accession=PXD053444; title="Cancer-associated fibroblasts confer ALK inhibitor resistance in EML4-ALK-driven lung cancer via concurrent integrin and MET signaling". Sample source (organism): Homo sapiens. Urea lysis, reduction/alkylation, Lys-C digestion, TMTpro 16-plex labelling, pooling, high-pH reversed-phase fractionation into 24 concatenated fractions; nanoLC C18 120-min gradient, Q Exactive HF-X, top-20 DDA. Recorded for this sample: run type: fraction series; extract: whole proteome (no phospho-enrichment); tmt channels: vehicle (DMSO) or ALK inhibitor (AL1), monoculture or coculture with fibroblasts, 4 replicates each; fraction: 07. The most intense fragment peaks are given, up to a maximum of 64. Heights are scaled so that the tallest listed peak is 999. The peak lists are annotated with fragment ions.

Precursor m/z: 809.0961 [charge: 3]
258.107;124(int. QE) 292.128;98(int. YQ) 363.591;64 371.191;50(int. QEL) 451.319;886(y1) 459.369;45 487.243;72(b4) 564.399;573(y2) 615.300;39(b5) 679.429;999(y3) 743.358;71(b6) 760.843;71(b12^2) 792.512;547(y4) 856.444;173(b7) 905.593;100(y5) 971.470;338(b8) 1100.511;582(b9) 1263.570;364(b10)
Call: ARMQQQLDEYQELLDIK(+304.21)
Reliability: 0.99
Close rivals: none found
Modified residues: a TMTpro tag on K17
Precursor mass error: +0.9 ppm
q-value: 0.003
From protein: Prelamin-A/C (LMNA, P02545)
Residues: 350-366
Taxon: Homo sapiens
Order not shown by the fragments: A1-Q4, Q11-E12